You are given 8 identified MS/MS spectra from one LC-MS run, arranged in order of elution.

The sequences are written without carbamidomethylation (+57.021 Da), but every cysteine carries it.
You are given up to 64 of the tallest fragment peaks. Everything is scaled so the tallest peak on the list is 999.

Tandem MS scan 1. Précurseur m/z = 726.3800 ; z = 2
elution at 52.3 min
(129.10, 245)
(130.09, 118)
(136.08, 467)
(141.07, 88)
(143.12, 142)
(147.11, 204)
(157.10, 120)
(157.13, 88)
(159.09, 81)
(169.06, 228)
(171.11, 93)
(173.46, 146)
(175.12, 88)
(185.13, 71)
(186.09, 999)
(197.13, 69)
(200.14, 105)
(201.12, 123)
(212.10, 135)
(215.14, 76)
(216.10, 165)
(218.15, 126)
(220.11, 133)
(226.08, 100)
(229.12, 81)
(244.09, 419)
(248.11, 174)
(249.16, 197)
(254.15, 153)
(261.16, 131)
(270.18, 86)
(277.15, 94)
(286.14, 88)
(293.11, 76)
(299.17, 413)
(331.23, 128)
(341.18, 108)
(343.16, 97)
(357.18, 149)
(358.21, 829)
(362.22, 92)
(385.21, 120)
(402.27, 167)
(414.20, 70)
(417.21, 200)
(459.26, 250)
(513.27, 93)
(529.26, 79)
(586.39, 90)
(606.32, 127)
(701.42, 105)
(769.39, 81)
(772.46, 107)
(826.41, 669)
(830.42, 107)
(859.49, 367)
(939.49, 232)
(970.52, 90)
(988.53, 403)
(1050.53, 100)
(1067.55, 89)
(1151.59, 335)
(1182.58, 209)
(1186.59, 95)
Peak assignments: 147.11 -> y1, 261.16 -> y2, 358.21 -> y3, 459.26 -> y4, 606.32 -> y5, 769.39 -> y6, 826.41 -> y7, 939.49 -> y8, 1067.55 -> y9, 1182.58 -> y10, 157.10 -> b2, 270.18 -> b3, 385.21 -> b4, 513.27 -> b5, 130.09 -> y1-NH3, 341.18 -> y3-NH3, 1050.53 -> y9-NH3, 129.10 -> a2, 286.14 -> int. GID, 299.17 -> int. QIG, 357.18 -> int. IDQ, 414.20 -> int. GIDQ, 136.08 -> Y immonium
Sequence: VGIDQIGYFTPNK
Estimated confidence: 99%
Also possible: none close
Explained intensity: 43%
Backbone bonds with an ion: 11 of 12

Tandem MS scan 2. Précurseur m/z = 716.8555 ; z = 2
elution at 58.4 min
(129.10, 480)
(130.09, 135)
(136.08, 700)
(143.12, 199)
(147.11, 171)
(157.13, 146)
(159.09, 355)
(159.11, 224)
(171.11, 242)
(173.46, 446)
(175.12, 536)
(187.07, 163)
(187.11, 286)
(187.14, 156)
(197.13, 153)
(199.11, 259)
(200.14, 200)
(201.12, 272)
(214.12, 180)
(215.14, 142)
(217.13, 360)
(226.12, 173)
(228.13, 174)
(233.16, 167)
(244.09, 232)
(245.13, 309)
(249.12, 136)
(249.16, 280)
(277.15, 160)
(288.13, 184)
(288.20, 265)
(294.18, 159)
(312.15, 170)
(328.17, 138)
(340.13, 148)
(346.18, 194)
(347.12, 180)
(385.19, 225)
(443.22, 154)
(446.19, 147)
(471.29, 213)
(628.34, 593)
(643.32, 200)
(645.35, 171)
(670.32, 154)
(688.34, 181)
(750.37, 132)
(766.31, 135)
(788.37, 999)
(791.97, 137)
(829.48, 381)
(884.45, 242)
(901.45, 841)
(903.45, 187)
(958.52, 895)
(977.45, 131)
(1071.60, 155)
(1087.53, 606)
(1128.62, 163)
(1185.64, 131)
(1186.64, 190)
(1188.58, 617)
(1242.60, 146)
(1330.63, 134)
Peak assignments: 175.12 -> y1, 628.34 -> y5, 788.37 -> y6, 901.45 -> y7, 1087.53 -> y8, 1188.58 -> y9, 643.32 -> y10++, 245.13 -> b2, 346.18 -> b3, 328.17 -> b3-H2O, 217.13 -> a2, 385.19 -> int. PTW, 159.09 -> W immonium
Sequence: FPTWLCPEQVR
Estimated confidence: 99%
Also possible: none close
Explained intensity: 35%
Backbone bonds with an ion: 7 of 10

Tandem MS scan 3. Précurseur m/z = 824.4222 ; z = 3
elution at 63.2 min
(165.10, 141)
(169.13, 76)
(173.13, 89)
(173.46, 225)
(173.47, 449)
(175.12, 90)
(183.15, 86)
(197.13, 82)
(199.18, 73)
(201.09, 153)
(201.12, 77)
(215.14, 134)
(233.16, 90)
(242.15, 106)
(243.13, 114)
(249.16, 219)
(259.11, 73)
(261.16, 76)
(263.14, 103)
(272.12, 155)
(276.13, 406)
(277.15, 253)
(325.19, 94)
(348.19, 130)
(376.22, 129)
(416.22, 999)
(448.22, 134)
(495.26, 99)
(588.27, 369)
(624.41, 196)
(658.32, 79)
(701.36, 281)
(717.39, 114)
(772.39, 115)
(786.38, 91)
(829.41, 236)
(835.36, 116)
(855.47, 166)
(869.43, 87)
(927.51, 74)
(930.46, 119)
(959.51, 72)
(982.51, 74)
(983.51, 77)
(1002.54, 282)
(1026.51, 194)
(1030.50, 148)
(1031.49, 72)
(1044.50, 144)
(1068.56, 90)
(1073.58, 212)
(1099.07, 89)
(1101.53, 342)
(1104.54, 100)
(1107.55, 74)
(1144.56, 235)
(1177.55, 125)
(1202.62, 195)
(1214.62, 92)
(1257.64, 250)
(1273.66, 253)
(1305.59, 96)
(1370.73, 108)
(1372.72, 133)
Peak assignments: 175.12 -> y1, 416.22 -> y4, 588.27 -> y6, 701.36 -> y7, 772.39 -> y8, 829.41 -> y9, 930.46 -> y10, 1044.50 -> y12, 1101.53 -> y13, 1214.62 -> y14, 276.13 -> b2, 835.36 -> b7, 1144.56 -> b10, 1257.64 -> b11, 1370.73 -> b12, 259.11 -> b2-NH3, 169.13 -> int. PV-CO, 197.13 -> int. PV, 242.15 -> int. GAI
Sequence: FQMAGYHPVILIGGGTGAIGDPSGR
Estimated confidence: 99%
Also possible: none close
Explained intensity: 41%
Backbone bonds with an ion: 13 of 24
Further peaks fit a co-eluting peptide: AEAAQM[Oxidation]LMQYFSNK, 2+, precursor 824.38. Ions: 201.09 -> b2, 261.16 -> y2, 272.12 -> b3, 348.19 -> y3, 495.26 -> y4, 658.32 -> y5, 786.38 -> y6, 1030.50 -> y8, 1305.59 -> y10

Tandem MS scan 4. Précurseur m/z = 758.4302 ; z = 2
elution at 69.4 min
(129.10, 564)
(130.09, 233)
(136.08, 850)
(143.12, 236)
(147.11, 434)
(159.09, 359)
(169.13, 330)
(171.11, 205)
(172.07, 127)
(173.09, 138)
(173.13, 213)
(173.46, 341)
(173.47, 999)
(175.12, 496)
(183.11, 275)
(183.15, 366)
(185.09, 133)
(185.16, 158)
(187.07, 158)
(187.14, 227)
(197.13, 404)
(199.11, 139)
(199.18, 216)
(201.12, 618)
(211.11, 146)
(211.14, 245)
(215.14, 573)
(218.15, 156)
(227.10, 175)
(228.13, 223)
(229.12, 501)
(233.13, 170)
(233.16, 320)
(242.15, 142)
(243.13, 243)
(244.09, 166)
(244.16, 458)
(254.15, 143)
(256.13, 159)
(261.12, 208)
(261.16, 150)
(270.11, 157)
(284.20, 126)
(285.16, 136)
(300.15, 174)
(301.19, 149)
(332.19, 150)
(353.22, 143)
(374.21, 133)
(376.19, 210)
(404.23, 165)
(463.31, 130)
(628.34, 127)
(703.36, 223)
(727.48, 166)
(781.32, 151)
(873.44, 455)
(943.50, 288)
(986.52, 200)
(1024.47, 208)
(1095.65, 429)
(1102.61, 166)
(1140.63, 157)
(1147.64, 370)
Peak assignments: 175.12 -> y1, 628.34 -> y6, 873.44 -> y9, 986.52 -> y10
Sequence: VVFALLSGTGPDALR
Estimated confidence: 90%
Also possible: none close
Explained intensity: 8%
Backbone bonds with an ion: 4 of 14

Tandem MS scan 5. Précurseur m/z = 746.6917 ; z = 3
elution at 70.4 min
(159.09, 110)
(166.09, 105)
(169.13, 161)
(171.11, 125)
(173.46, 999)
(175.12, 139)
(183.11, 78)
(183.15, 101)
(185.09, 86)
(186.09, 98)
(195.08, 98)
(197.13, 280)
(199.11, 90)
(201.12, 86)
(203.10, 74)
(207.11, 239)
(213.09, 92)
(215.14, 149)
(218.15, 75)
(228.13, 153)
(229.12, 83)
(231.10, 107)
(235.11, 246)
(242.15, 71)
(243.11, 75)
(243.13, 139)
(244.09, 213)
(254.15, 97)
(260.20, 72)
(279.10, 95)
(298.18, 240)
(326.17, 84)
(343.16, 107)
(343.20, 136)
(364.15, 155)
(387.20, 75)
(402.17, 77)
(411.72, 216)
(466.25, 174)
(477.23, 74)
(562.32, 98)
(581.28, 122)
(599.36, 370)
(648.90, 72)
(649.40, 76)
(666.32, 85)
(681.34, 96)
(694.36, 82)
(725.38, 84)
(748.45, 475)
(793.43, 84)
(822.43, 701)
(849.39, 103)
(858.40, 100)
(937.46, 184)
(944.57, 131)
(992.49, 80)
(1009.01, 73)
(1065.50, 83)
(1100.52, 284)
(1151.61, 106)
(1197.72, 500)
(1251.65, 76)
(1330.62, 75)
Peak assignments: 562.32 -> y5, 725.38 -> y6, 822.43 -> y7, 411.72 -> y7++, 937.46 -> y8, 1100.52 -> y9, 1330.62 -> y11, 228.13 -> b2
Sequence: INGFTFVETEYDPYTNTVK
Estimated confidence: 90%
Also possible: none close
Explained intensity: 18%
Backbone bonds with an ion: 7 of 18

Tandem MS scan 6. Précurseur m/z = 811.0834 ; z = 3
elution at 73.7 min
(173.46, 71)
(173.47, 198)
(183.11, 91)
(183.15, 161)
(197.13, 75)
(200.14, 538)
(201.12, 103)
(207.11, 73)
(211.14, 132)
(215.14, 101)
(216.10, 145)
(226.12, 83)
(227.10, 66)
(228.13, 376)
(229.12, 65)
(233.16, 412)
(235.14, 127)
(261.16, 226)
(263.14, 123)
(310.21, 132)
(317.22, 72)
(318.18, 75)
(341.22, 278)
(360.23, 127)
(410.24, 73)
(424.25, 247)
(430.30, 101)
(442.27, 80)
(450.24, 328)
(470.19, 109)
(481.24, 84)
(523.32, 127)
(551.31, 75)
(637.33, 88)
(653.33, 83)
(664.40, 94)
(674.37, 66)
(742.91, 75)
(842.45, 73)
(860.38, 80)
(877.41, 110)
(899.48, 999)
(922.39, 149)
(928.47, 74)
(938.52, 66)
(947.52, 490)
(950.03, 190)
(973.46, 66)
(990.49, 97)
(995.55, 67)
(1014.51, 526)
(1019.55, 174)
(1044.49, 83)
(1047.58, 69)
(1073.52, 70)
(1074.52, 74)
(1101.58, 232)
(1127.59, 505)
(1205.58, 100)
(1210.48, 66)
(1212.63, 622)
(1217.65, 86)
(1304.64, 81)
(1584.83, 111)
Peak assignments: 317.22 -> y3, 430.30 -> y4, 674.37 -> y6, 899.48 -> y8, 450.24 -> y8++, 1014.51 -> y9, 1127.59 -> y10, 261.16 -> b2, 877.41 -> b8, 990.49 -> b9, 1205.58 -> b11, 1304.64 -> b12, 860.38 -> b8-NH3, 973.46 -> b9-NH3, 1073.52 -> b10-H2O, 233.16 -> a2, 470.19 -> int. DPQE, 1074.52 -> b10-H2O isotope
Sequence: FITDQNTGLTNVLDPQEDLGIK
Estimated confidence: 90%
Also possible: none close
Explained intensity: 37%
Backbone bonds with an ion: 10 of 21

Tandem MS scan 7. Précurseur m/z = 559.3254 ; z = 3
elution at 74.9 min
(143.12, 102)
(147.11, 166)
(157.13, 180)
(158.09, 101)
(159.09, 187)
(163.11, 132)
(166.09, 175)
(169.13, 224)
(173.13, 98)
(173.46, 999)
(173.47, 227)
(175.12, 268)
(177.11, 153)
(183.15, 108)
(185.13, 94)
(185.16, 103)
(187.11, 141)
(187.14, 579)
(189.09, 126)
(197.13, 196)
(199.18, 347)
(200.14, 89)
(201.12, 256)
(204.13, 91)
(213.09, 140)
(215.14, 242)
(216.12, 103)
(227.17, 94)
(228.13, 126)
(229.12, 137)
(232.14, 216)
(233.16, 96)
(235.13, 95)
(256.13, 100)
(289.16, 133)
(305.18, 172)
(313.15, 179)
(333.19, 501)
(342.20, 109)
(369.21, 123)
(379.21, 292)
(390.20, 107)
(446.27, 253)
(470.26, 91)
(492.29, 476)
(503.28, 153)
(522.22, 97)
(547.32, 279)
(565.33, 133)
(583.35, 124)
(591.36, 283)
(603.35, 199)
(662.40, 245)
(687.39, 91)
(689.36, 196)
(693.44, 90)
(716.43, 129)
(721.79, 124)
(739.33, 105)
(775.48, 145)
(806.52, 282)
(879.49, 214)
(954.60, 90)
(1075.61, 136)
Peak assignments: 147.11 -> y1, 204.13 -> y2, 305.18 -> y3, 603.35 -> y6, 716.43 -> y7, 879.49 -> y8, 1075.61 -> y10, 215.14 -> b2, 187.11 -> y2-NH3, 201.12 -> y4-NH3++, 197.13 -> b2-H2O, 369.21 -> b4-H2O, 470.26 -> b5-H2O, 583.35 -> b6-H2O, 187.14 -> a2
Sequence: TLTATLPVYLNALTGK
Estimated confidence: 99%
Also possible: none close
Explained intensity: 24%
Backbone bonds with an ion: 8 of 15

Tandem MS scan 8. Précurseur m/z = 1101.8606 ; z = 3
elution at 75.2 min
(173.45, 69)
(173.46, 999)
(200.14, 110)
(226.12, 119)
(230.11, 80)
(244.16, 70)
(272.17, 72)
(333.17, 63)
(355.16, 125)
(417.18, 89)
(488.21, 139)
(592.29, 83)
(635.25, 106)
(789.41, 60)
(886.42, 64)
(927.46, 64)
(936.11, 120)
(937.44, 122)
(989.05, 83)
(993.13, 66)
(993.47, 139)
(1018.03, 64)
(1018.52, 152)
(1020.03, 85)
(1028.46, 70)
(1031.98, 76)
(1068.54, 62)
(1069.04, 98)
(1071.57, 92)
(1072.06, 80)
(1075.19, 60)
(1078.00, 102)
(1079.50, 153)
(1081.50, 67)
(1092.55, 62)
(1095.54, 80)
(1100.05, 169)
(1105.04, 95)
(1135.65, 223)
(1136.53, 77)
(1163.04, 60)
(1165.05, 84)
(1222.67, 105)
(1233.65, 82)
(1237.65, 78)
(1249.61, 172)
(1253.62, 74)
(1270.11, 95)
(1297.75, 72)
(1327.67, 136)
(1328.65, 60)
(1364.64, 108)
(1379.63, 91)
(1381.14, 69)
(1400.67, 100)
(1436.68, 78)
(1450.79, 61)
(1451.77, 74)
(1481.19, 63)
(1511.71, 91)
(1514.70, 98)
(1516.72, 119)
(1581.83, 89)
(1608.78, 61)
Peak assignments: 333.17 -> y3, 1135.65 -> y11, 1222.67 -> y12, 1450.79 -> y14, 1581.83 -> y15, 1018.03 -> y19++, 1270.11 -> y23++, 230.11 -> b2, 417.18 -> b4-NH3, 488.21 -> b5-NH3, 635.25 -> b6-NH3, 1018.52 -> y19++ isotope
Sequence: QTGFAM[Oxidation]LCETNPQEVMDLSPVAHLATIEGK
Estimated confidence: 90%
Also possible: none close
Explained intensity: 19%
Backbone bonds with an ion: 8 of 29

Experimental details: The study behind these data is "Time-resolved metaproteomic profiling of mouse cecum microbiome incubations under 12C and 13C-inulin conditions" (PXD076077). Mouse cecal microbial communities were incubated anaerobically in diluted medium with inulin, either unlabeled or uniformly 13C-labeled, to trace substrate assimilation into proteins by proteomic stable isotope probing. Samples were taken over a 24-hour time course (0–24 h) with biological replicates and analysed by label-free metaproteomics. Proteolysis: trypsin. Fragmentation: HCD; instrument: Orbitrap Fusion.